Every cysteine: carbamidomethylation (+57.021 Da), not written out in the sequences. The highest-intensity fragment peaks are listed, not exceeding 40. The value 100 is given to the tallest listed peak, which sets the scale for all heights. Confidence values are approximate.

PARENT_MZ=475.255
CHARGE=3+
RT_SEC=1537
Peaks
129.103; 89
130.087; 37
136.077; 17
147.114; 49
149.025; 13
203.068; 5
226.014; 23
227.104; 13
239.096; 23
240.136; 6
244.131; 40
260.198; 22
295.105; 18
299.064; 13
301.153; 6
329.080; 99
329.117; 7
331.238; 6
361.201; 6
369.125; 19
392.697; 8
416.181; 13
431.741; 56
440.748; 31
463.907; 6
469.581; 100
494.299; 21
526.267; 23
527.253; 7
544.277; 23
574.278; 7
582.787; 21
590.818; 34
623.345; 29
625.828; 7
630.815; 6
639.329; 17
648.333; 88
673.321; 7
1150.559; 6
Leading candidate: KDGKDEKEYALK
Conf.: secure, 99%
Mods: none
Elemental formula: C62H102N16O22
Monoisotopic mass: 1422.7355 Da
Share of listed intensity explained: 75%
Cleavages seen: 10 of 11
Protein match: Cyclin-dependent kinase 19 (CDK19, Q9BWU1)
Order not fixed by the main ion series: K4-D5
Fragment matches:
m/z 129.103: y1-H2O
m/z 130.087: y1-NH3
m/z 136.077: imm(Y)
m/z 147.114: y1
m/z 227.104: b2-NH3
m/z 244.131: b2
m/z 260.198: y2
m/z 301.153: b3
m/z 331.238: y3
m/z 392.697: b7-NH3++
m/z 416.181: internal DGKD
m/z 431.741: y7-H2O++
m/z 440.748: y7++
m/z 469.581: precursor-NH3+++
m/z 494.299: y4
m/z 526.267: b5-H2O
m/z 527.253: b5-NH3
m/z 544.277: b5
m/z 574.278: b10-NH3++
m/z 582.787: b10++
m/z 590.818: y10++
m/z 623.345: y5
m/z 630.815: b11-NH3++
m/z 639.329: b11++
m/z 648.333: y11++
m/z 673.321: b6

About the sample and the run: organism=Homo sapiens. Peptides were produced with trypsin as the protease. Fragmentation | HCD.